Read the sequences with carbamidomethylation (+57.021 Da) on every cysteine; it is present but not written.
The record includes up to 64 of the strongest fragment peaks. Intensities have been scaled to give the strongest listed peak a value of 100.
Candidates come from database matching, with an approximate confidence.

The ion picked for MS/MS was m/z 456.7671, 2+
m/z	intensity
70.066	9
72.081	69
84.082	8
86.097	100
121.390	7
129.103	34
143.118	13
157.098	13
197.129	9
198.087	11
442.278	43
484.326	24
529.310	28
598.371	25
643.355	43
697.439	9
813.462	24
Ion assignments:
y4: 442.278
y5: 529.310
y6: 643.355
y8: 813.462
b2: 157.098
a2: 129.103
int(PV): 197.129
Imm-P: 70.066
Imm-V: 72.081
Imm-L/I: 86.097
Sequences that fit:
- VGLNSPVAR [high, 99%]
PTMs: none | Explained intensity: 79% | Bond coverage: 5 of 8 | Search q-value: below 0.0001

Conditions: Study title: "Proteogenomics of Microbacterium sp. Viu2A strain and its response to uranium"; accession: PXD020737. The sample material stems from Microbacterium sp. The sample: strain: Viu2A. Proteins were subjected to digestion with trypsin. Instrument | Q Exactive HF.